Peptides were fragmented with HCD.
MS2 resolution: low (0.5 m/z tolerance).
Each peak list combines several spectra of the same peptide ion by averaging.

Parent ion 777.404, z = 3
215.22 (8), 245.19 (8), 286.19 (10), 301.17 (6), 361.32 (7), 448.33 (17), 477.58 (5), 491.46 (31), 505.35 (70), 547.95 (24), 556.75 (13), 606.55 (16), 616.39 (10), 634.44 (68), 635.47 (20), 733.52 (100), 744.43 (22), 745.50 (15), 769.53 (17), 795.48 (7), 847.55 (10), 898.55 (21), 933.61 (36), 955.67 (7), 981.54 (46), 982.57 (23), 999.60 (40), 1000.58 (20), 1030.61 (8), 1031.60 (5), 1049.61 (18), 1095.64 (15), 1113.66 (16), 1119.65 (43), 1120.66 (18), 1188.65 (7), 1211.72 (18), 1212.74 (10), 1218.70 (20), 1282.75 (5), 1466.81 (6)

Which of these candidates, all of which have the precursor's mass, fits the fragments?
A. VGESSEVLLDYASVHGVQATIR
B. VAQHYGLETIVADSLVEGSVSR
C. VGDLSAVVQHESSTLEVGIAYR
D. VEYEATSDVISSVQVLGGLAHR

B (VAQHYGLETIVADSLVEGSVSR). Matches (b and y ions) = 2 for A, 15 for B, 1 for C and 1 for D.

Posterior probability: 99%
Assignments: 361.32 -> y3, 448.33 -> y4, 505.35 -> y5, 634.44 -> y6, 733.52 -> y7, 933.61 -> y9, 1119.65 -> y11, 1218.70 -> y12, 744.43 -> y21³⁺, 769.53 -> b7, 898.55 -> b8, 999.60 -> b9, 556.75 -> b10²⁺, 1211.72 -> b11, 606.55 -> b11²⁺, 1282.75 -> b12, 245.19 -> y2-NH3, 616.39 -> y6-H2O, 1030.61 -> y10-H2O, 981.54 -> b9-H2O, 491.46 -> b9-H2O²⁺, 1095.64 -> b10-NH3, 547.95 -> b10-H2O²⁺, 1466.81 -> b14-H2O, 635.47 -> y6+i, 1000.58 -> b9+i, 1120.66 -> y11+i, 1212.74 -> b11+i